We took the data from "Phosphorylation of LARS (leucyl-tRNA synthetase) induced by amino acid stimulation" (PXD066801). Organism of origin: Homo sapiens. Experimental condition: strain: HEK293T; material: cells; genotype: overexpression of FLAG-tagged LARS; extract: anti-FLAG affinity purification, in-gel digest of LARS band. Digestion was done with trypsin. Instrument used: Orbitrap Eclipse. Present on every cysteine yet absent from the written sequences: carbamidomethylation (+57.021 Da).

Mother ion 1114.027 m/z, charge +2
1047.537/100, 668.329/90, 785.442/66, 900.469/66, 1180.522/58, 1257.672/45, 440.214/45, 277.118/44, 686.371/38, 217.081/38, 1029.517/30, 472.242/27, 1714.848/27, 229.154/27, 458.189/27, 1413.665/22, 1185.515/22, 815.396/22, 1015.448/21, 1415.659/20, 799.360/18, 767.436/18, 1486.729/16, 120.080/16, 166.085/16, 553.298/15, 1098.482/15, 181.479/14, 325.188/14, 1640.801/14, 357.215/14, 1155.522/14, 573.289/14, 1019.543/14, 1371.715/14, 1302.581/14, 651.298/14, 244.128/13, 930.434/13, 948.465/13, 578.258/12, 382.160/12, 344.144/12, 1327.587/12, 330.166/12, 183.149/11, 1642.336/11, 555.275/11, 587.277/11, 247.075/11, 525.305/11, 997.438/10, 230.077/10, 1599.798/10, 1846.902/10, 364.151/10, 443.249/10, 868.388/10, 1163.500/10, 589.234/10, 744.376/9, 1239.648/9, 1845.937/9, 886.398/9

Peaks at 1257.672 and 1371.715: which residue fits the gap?
Subtraction gives 114.043, which matches the residue mass of asparagine (N) (114.043).

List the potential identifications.
1) DKLDTLVDFPINDLDMSEF | confident

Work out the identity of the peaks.
* 120.08 = imm. F
* 166.09 = y1+
* 217.08 = internal DT
* 230.08 = internal ND
* 244.13 = b2+
* 247.08 = internal DM
* 277.12 = y2-H2O+
* 325.19 = internal PIN
* 330.17 = internal LDT
* 344.14 = internal DLD
* 357.22 = b3+
* 364.15 = y3-H2O+
* 382.16 = y3+
* 440.21 = internal PIND
* 443.25 = internal LDTL
* 458.19 = internal NDLD
* 472.24 = b4+
* 553.30 = internal PINDL
* 555.28 = b5-H2O+
* 573.29 = b5+
* 668.33 = internal PINDLD
* 686.37 = b6+
* 767.44 = b7-H2O+
* 785.44 = b7+
* 900.47 = b8+
* 1019.54 = a9+
* 1029.52 = b9-H2O+
* 1047.54 = b9+
* 1163.50 = y10-NH3+
* 1180.52 = y10+
* 1239.65 = b11-H2O+
* 1257.67 = b11+
* 1327.59 = y11+
* 1371.72 = b12+
* 1486.73 = b13+
* 1714.85 = b15+